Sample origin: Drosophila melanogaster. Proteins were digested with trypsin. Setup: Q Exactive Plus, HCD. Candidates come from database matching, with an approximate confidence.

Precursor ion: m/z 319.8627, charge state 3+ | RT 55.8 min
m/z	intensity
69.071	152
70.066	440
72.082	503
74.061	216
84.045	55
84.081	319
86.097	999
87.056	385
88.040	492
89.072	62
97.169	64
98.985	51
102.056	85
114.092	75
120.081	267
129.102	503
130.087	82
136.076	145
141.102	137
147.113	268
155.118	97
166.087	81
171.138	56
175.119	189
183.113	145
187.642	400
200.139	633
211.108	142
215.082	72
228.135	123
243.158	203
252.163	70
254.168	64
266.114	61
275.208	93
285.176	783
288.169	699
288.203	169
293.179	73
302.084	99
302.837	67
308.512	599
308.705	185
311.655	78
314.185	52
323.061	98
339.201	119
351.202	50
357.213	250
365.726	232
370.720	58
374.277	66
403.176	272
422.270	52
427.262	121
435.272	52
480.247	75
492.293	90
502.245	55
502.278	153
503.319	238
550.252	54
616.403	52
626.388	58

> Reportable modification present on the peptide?
Modifications to report: none.

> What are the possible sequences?
NINIEVKK - 0.99

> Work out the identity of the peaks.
{"147.113": "y1+", "74.061": "y1++", "275.208": "y2+", "374.277": "y3+", "187.642": "y3++", "503.319": "y4+", "252.163": "y4++", "616.403": "y5+", "308.705": "y5++", "365.726": "y6++", "422.270": "y7++", "228.135": "b2+", "129.102": "y1-H2O+", "130.087": "y1-NH3+", "243.158": "y4-H2O++", "357.213": "y6-NH3++", "211.108": "b2-NH3+", "87.056": "a1+", "200.139": "a2+", "314.185": "prec-NH3+++", "72.082": "V immonium", "84.045": "E-H2O immonium", "84.081": "K-NH3 immonium", "86.097": "L/I immonium", "102.056": "E immonium"}

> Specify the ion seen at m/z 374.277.
Peak m/z 374.277 -> y3+: the last 3 residues (VKK), charge 1+.

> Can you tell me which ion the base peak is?
For m/z 86.097, the assignment is L/I immonium: the immonium ion of leucine or isoleucine.

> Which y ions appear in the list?
y1, y2, y3, y4, y5, y6 and y7.